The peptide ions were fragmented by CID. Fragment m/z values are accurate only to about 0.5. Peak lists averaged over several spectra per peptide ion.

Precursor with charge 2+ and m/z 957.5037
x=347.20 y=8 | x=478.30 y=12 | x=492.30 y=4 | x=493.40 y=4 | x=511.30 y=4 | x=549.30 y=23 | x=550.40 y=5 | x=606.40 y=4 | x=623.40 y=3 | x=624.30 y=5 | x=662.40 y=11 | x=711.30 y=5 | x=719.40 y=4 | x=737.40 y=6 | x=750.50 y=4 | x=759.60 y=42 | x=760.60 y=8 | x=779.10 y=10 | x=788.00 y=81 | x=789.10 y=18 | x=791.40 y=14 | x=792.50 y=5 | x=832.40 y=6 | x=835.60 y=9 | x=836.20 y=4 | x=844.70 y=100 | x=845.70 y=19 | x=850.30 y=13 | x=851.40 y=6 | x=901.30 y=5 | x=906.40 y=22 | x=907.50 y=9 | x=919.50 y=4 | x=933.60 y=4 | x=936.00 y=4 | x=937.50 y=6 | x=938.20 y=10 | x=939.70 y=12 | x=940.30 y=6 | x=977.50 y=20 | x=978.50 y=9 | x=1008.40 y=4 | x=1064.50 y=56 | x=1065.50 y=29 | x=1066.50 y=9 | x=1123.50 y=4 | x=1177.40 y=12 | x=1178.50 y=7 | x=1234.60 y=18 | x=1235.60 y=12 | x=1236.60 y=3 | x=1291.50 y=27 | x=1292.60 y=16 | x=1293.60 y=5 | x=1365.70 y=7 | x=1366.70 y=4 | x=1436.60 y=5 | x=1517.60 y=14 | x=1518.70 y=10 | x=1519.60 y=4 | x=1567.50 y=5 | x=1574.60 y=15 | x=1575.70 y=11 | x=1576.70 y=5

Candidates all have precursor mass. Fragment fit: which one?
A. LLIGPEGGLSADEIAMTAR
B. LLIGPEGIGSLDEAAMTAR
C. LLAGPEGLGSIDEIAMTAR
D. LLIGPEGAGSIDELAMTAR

(A)
b and y ion matches: 27 for A, 20 for B, 13 for C and 21 for D.

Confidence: 0.99
Labelled peaks: y3 = 347.20; y4 = 478.30; y5 = 549.30; y7 = 791.40; y8 = 906.40; y9 = 977.50; y10 = 1064.50; y12 = 1234.60; y13 = 1291.50; y15 = 1517.60; y15(2+) = 759.60; y16 = 1574.60; y16(2+) = 788.00; y17(2+) = 844.70; b6 = 623.40; b8 = 737.40; b10 = 937.50; b12 = 1123.50; b14 = 1365.70; y15-H2O(2+) = 750.50; y16-H2O(2+) = 779.10; y17-H2O(2+) = 835.60; b8-H2O = 719.40; b9-H2O = 832.40; b10-H2O = 919.50; y6 or b7-H2O = 662.40; y5 13C = 550.40; y7 13C = 792.50; y8 13C = 907.50; y9 13C = 978.50; y10 13C = 1065.50; y12 13C = 1235.60; y13 13C = 1292.60; b14 13C = 1366.70; y15 13C = 1518.70; y16 13C = 1575.70